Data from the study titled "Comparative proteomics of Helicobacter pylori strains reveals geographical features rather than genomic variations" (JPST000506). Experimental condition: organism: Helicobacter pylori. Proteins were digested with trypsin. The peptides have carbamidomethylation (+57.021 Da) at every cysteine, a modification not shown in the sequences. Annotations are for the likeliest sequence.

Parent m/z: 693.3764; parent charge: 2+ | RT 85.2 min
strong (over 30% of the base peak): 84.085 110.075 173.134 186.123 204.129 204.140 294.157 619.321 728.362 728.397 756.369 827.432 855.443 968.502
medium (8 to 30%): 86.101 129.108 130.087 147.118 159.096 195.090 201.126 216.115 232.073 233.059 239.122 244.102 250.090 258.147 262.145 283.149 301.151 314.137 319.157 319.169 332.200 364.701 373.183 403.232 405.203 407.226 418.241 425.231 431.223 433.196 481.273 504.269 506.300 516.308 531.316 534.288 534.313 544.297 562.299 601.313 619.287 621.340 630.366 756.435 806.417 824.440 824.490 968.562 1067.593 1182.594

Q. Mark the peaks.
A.
319.157 → y3 +DGK
531.316 → y5 +LV
481.273 → y9++
425.231 → b4
562.299 → b5 +H
619.321 → b6 +G
756.369 → b7 +H
855.443 → b8 +V
1067.593 → b10 +LV
534.313 → b10++
130.087 → y1-NH3
186.123 → y2-H2O
301.151 → y3-H2O
407.226 → b4-H2O
544.297 → b5-H2O
601.313 → b6-H2O
294.157 → int. GHV
433.196 → int. THGH

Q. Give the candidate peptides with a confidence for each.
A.
#1 [Gln->pyro-Glu]-QLVTHGHVLVDGK [98%]

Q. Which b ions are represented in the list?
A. b4, b5, b6, b7, b8 and b10.

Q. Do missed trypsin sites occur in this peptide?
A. Missed sites: 0.

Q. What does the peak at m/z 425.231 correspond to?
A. The peak at m/z 425.231 is the ion b4, which here means the first 4 residues (QLVT), charge 1+.